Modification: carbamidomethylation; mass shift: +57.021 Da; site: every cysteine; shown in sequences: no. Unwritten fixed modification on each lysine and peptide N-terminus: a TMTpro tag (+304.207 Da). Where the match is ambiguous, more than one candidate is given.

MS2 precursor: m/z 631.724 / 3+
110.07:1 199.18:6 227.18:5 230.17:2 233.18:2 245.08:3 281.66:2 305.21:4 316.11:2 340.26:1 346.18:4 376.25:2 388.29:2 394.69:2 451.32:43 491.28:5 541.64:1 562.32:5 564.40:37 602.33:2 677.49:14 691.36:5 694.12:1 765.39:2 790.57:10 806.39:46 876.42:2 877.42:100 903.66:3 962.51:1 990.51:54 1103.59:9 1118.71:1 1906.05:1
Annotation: 199.18 int(II-CO), 227.18 int(II), 245.08 int(ED), 305.21 cleaved tag, 316.11 int(DAE), 340.26 int(IIL), 376.25 b1, 451.32 y1, 491.28 b2, 562.32 b3, 564.40 y2, 677.49 y3, 691.36 b4, 790.57 y4, 806.39 b5, 877.42 b6, 903.66 y5, 962.51 a7, 990.51 b7, 1103.59 b8
Assignment: ADAEDAIILLLK [99%]
Formula: C74[13C]14H151N15[15N]4O25
Monoisotopic mass: 1892.1480 Da
Intensity explained: 93%
Protein match: Tetratricopeptide repeat protein 19, mitochondrial (TTC19, A0A9F2R3G4)
Species: Python bivittatus
Measured neutral mass: 1892.150 Da
Order not fixed by the main ion series: none

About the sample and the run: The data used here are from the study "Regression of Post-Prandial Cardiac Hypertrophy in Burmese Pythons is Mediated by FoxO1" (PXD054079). Derived from Python bivittatus. The sample: material: heart ventricle tissue; mixed: pooled feeding timepoints (TMT multiplex). The proteins had been digested by trypsin. These spectra were measured on Q Exactive HF-X. Where isotope peaks gave a fragment's charge, it was converted to its singly charged m/z.